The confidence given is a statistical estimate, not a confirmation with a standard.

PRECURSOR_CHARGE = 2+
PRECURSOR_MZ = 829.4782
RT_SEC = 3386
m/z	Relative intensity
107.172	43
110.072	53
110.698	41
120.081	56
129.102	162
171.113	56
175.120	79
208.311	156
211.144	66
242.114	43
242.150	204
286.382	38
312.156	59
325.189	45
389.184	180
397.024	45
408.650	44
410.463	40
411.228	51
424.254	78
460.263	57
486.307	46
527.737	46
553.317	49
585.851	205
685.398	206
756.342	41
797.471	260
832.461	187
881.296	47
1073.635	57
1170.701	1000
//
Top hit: GLAM(ox)VPLKFPVGLGSR (confidence 0.99)
Mods: oxidation on M4
Calculated mass: 1656.9385 Da
Mass error: +2.0 ppm
Intensity explained: 73%
Cleavages seen: 8 of 15
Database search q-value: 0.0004
Taxon: Homo sapiens
Observed mass: 1656.942 Da
Order not shown by the fragments: G1-L2, L7-K8, P10-S15
Assigned peaks: y11 at 1170.701, parent-CH4SO++ at 797.471, y7 at 685.398, y11++ at 585.851, b3 at 242.150, y8 at 832.461, b4 at 389.184, y1 at 175.120, b5-CH4SO at 424.254, int PL at 211.144, y10 at 1073.635, Imm-F at 120.081, b2 at 171.113, int PLKF at 486.307, b4-CH4SO at 325.189

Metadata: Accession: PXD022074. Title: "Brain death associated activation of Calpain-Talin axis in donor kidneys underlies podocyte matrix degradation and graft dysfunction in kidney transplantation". The sample derives from Homo sapiens. Conditions of this sample: run type: fraction series; material: kidney cortex biopsy, pooled; fraction: gel slice 06. Enzyme: trypsin. Run on Q Exactive HF.